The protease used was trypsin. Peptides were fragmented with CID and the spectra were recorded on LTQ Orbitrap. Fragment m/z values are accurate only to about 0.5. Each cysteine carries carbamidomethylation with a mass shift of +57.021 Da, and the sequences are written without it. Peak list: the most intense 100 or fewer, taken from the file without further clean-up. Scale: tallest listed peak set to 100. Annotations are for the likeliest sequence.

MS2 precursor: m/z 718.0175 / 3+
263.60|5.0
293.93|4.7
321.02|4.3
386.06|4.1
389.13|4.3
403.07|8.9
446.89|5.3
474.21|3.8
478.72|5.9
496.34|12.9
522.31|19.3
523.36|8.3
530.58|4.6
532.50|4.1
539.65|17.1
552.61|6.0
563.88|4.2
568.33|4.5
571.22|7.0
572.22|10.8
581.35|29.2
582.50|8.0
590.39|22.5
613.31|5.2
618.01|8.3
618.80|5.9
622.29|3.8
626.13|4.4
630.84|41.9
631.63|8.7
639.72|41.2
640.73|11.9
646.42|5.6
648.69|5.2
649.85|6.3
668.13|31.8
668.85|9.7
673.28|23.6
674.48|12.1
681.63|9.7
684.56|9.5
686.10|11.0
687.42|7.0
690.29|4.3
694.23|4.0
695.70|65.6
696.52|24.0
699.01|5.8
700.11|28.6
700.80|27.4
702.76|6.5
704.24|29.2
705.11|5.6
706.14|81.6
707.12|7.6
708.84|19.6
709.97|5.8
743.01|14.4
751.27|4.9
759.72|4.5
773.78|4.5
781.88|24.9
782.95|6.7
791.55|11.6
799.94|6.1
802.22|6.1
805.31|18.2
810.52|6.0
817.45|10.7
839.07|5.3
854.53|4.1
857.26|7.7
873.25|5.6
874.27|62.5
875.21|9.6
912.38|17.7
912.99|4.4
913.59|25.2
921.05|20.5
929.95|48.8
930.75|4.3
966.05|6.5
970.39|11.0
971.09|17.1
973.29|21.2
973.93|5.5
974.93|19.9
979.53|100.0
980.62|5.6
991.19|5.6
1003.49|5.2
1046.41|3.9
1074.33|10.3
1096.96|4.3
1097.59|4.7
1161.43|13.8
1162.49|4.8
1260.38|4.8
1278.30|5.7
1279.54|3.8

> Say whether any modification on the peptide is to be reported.
The answer is no.

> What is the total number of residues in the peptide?
22 amino acid residues.

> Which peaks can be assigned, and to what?
b3 (293.93) | b7²⁺ (403.07) | b8²⁺ (496.34) | b9²⁺ (539.65) | b5 (571.22) | y8-H2O or y14-H2O²⁺ (572.22) | y14²⁺ (581.35) | b10²⁺ or y8 (590.39) | b11-H2O²⁺ (630.84) | b11²⁺ (639.72) | b6 or b12²⁺ (668.13) | y9 (704.24) | y9 iso1 (705.11) | y16²⁺ (743.01) | b14²⁺ (781.88) | y17²⁺ (791.55) | b7 (805.31) | b15²⁺ (810.52) | y10 (817.45) | y11 (874.27) | y11 iso1 (875.21) | y19-H2O²⁺ (921.05) | y19²⁺ (929.95) | y20-H2O²⁺ (970.39) | y12 or b8-H2O (973.29) | b20²⁺ (974.93) | y20²⁺ (979.53) | b21²⁺ (1003.49) | y13 (1074.33) | y14 or b10-H2O (1161.43)

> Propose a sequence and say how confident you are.
GHVNYPHWSTVGLNGGGGGTGK (prob. 0.99)

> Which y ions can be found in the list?
y9, y10, y11, y13, y14, y16, y17, y19 and y20.

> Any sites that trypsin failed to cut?
No site was missed.

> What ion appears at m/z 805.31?
Assignment for m/z 805.31: b7, i.e. the first 7 residues (GHVNYPH), charge 1+.